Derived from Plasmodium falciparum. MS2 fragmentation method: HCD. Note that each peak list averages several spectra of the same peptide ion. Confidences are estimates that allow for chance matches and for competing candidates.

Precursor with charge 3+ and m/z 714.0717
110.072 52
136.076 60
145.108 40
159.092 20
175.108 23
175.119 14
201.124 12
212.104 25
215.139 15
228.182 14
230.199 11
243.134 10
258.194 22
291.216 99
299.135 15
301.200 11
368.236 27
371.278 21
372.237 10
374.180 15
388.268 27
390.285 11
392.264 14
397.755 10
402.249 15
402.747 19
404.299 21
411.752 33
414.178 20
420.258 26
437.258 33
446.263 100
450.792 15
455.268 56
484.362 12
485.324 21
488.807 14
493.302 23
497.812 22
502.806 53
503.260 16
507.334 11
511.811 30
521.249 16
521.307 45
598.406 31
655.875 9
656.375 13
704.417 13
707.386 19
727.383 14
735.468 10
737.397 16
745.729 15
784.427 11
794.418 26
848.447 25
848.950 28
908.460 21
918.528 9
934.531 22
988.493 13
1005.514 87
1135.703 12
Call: (+144.10)-LLINHSSLLPNSWTEK(+144.10) (0.99)
PTMs: an iTRAQ 4-plex tag on the N-terminus and an iTRAQ 4-plex tag on K16
Formula: C92[13C]6H158N24[15N]2O27
Calculated monoisotopic mass: 2139.1932 Da
Matched intensity: 62%
Peaks accounted for: y1 = 291.22, y2 = 420.26, y3 = 521.31, y4 = 707.39, y5 = 794.42, y6 = 908.46, y7 = 1005.51, y7²⁺ = 503.26, b1 = 258.19, b2 = 371.28, b3 = 484.36, b4 = 598.41, b5 = 735.47, b5²⁺ = 368.24, b6²⁺ = 411.75, b7²⁺ = 455.27, b8²⁺ = 511.81, b9 = 1135.70, y2-H2O = 402.25, y7-NH3 = 988.49, b6-H2O²⁺ = 402.75, b7-H2O²⁺ = 446.26, b8-H2O²⁺ = 502.81, a1 = 230.20, int SL = 201.12, int PN = 212.10, int PNS = 299.14, H immonium = 110.07, W immonium = 159.09, cleaved tag = 145.11